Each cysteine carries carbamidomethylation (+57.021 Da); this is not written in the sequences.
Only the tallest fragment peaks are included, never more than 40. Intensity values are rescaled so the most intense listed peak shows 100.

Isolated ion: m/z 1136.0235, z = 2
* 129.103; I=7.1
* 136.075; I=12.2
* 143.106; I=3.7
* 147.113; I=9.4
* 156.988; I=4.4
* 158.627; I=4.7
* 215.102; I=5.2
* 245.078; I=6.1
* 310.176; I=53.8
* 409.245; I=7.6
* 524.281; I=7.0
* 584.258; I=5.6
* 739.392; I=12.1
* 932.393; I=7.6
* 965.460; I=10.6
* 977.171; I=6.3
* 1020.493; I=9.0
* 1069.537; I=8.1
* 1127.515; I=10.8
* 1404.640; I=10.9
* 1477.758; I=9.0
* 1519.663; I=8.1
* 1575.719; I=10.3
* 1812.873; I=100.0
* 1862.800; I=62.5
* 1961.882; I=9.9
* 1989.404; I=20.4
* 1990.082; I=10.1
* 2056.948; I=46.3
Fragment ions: y1 147.113; y2 310.176; y3 409.245; y14 1477.758; y14++ 739.392; y17 1812.873; y19 2056.948; b2 215.102; b18 1862.800; b19 1961.882; y1-H2O 129.103; prec-NH3++ 1127.515; internal DE 245.078; immonium Y 136.075
Sequences that fit:
1. VDEN[Deamidated]GYDSELRGGPLGSDVYK	0.90
PTMs: deamidation on N4
Monoisotopic mass: 2270.0339 Da
Explained intensity: 74%
Species: Trichoplusia ni
Measured neutral mass: 2270.032 Da
Order not fixed by the main ion series: V1-D2, E3-N4, G5-D7, S8-D18

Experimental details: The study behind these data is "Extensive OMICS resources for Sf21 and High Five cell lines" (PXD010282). Species in the dataset: Spodoptera frugiperda and Trichoplusia ni. Sample details: strain: High Five; material: cells; extract: tryptic peptides, high pH reversed-phase prefractionated; method: MaxQuant Andromeda peak list, HCD FTMS. For digestion, trypsin was used. Fragments with a clear isotope pattern were recalculated as singly charged ions.